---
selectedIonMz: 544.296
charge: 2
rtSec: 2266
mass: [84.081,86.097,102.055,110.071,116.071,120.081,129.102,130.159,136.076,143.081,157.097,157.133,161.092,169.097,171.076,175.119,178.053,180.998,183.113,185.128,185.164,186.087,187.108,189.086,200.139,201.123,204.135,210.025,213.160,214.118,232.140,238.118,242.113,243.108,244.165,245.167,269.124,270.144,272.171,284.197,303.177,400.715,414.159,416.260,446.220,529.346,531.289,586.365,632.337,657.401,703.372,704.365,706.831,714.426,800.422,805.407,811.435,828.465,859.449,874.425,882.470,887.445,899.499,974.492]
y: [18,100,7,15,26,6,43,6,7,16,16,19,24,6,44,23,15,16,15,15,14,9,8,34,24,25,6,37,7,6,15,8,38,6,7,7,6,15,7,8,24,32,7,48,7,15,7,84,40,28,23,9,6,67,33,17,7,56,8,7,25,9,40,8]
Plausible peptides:
- STANGAGILAGR (confidence 99%)
Modified residues: none
Chemical formula: C44H78N16O16
Theoretical neutral mass: 1086.5782 Da
Share of listed intensity explained: 55%
Backbone bonds with an ion: 10 of 11
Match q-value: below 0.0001
Protein match: Phosphoglycerate mutase (RAM_23610, A0A9R0NYZ6)
Position in protein: 12-23
Observed mass: 1086.577 Da
Order not fixed by the main ion series: S1-T2
Peaks accounted for: 86.097 (L/I immonium); 157.133 (int(LA-CO)); 161.092 (a_2); 171.076 (b_2-H2O); 175.119 (y_1); 185.128 (int(LA)); 186.087 (int(AN)); 189.086 (b_2); 232.140 (y_2); 242.113 (b_3-H2O); 243.108 (int(ANG)); 284.197 (int(GIL)); 303.177 (y_3); 414.159 (b_5-NH3); 416.260 (y_4); 529.346 (y_5); 586.365 (y_6); 657.401 (y_7); 714.426 (y_8); 811.435 (y_9-NH3); 828.465 (y_9); 882.470 (y_10-NH3); 899.499 (y_10)

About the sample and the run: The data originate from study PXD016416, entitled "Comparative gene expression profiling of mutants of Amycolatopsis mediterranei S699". The sample was prepared from Amycolatopsis mediterranei S699. Sample details: material: cells. The protein sample was treated with trypsin for digestion. Measured on Q Exactive.